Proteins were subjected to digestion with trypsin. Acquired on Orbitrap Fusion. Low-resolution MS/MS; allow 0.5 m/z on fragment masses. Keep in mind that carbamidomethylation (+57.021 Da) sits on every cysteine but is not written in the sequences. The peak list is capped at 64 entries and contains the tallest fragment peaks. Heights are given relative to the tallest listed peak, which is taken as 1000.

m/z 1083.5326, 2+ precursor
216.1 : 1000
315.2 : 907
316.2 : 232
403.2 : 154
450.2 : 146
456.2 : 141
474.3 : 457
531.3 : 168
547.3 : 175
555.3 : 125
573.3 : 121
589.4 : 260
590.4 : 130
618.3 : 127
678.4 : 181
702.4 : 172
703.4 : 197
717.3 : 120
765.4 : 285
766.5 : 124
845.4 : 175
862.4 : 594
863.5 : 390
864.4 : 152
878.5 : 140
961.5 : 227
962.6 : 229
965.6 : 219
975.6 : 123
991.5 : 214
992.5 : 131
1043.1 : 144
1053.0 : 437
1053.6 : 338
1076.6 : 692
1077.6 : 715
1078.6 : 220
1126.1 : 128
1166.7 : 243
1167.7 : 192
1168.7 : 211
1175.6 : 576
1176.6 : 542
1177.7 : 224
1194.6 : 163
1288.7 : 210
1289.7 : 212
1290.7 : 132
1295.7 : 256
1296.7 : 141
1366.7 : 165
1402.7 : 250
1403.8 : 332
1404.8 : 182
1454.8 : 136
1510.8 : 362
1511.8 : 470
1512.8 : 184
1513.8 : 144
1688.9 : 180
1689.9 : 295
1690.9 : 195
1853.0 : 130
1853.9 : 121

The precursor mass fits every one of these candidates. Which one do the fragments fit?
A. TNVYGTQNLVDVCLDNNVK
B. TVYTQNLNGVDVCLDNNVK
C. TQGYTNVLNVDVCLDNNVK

A fits best.

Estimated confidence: 0.99
Peak identities:
| m/z | ion |
|---|---|
| 216.1 | b2 |
| 315.2 | b3 |
| 1076.6 | y9 |
| 862.4 | y7 |
| 1175.6 | y10 |
| 474.3 | y4 |
| 863.5 | y7 isotope |
| 589.4 | y5 |
| 1402.7 | y12 |
| 961.5 | y8 |
| 991.5 | b9 |
| 1289.7 | y11 isotope |
| 1288.7 | y11 |
| 1688.9 | y15 |
| 845.4 | y7-NH3 or y15²⁺ |
| 702.4 | y6 |
| 450.2 | a4 |
| 456.2 | y4-H2O |
| 878.5 | b8 |
| 992.5 | b9 isotope |
| 590.4 | y5 isotope |
| 618.3 | b6-H2O |